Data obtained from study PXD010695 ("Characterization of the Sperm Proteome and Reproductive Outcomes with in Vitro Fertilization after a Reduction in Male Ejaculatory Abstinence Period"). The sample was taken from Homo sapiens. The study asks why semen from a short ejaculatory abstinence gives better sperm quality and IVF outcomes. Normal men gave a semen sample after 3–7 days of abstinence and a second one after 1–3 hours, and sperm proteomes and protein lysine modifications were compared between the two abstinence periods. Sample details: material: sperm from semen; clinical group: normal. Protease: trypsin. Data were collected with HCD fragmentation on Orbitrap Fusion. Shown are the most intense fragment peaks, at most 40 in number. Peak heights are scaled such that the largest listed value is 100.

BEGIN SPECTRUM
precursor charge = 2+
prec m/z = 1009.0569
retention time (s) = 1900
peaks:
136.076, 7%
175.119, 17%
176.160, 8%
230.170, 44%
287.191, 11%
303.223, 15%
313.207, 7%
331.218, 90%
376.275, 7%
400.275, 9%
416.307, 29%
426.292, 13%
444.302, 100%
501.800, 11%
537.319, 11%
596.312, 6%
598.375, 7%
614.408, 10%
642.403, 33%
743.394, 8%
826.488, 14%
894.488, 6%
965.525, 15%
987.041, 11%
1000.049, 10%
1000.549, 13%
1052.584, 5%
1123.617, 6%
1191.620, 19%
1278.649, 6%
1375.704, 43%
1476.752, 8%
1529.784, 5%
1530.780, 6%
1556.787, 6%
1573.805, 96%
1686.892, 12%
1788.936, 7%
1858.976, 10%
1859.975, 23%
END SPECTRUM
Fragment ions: 175.119 -> y1, 894.488 -> y7, 965.525 -> y8, 1191.620 -> y10, 596.312 -> y10(2+), 1278.649 -> y11, 1375.704 -> y12, 1476.752 -> y13, 1573.805 -> y14, 1686.892 -> y15, 331.218 -> b1, 444.302 -> b2, 642.403 -> b4, 826.488 -> b6, 1052.584 -> b8, 1123.617 -> b9, 1556.787 -> y14-NH3, 426.292 -> b2-H2O, 303.223 -> a1, 416.307 -> a2, 614.408 -> a4, 1000.049 -> parent-H2O(2+), 1000.549 -> parent-NH3(2+), 136.076 -> Imm-Y, 230.170 -> intact tag
Peptide call: [TMT6plex]-TLPTPSPEAYQAMLLR (prob. 99%)
Modifications: a TMT 6/10/11-plex tag on the N-terminus; Molecular formula: C88[13C]4H150N21[15N]O26S; Bonds covered: 9 of 15; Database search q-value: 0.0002; Neutral mass: 2016.099 Da